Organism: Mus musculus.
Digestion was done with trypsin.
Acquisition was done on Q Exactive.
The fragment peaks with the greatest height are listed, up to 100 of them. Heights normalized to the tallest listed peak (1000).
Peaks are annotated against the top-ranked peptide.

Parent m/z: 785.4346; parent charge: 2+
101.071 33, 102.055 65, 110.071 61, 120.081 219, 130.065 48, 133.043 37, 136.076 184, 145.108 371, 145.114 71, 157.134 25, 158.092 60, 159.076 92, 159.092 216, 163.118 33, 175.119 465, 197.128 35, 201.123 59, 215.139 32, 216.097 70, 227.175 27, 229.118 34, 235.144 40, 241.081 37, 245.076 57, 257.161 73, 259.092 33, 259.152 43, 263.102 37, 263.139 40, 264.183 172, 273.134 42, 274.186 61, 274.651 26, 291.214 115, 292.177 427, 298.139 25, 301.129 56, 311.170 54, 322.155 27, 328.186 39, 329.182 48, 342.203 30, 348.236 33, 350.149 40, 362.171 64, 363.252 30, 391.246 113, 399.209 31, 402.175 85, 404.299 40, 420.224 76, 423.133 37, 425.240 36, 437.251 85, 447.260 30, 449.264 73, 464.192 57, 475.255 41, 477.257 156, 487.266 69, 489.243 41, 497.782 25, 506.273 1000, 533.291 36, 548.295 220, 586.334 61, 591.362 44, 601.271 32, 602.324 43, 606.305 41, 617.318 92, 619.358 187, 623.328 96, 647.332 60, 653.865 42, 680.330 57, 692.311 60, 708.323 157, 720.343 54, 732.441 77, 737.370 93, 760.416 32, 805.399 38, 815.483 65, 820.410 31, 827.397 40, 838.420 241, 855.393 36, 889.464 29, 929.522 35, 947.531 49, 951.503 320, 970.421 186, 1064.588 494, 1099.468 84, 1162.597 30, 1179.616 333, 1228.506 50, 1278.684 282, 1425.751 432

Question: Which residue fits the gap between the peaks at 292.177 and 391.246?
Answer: The interval measures 99.069 and matches valine (V), residue mass 99.068.

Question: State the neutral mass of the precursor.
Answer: 1568.855 Da = 2 × (m/z − 1.00728).

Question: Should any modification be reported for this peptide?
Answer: Yes. Modification list: an iTRAQ 4-plex tag on the N-terminus.

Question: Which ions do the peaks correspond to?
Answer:
ion	m/z
y(1) +R	175.119
y(2) +V	274.186
y(3) +Y	437.251
y(4) +W	623.328
y(5) +N	737.370
y(6) +T	838.420
y(7) +L	951.503
y(8) +I	1064.588
y(9) +D	1179.616
y(10) +V	1278.684
b(1) +(+144.10)-F	292.177
b(2) +V	391.246
b(3) +D	506.273
b(4) +I	619.358
b(5) +L	732.441
b(7) +TN	947.531
y(1)-17	158.092
y(2)-17	257.161
y(3)-17	420.224
y(4)-17	606.305
y(5)-17	720.343
y(6)-18	820.410
y(9)-17	1162.597
b(6)-18	815.483
b(7)-18	929.522
a(1)	264.183
a(2)	363.252
a(4)	591.362
internal LT-18	197.128
internal DI-28	201.123
internal LT	215.139
internal TN	216.097
internal IL	227.175
internal DI	229.118
internal YV-28	235.144
internal YV	263.139
internal NW-28	273.134
internal NW	301.129
internal LTN-18	311.170
internal WY-28	322.155
internal VDI	328.186
internal LTN	329.182
internal DIL	342.203
internal WY	350.149
internal TNW	402.175
internal NWY	464.192
immonium F	120.081
immonium Y	136.076
immonium W	159.092
whole tag	145.108

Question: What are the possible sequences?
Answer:
#1 (+144.10)-FVDILTNWYVR (0.90)

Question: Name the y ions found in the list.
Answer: y1, y2, y3, y4, y5, y6, y7, y8, y9 and y10.

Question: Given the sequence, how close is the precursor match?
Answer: The error is +4.7 ppm, given a calculated m/z of 785.4309.

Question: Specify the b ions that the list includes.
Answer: b1, b2, b3, b4, b5 and b7.

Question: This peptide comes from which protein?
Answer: Isoleucine--tRNA ligase, cytoplasmic (Iars1, Q8BU30), residues 726 to 736.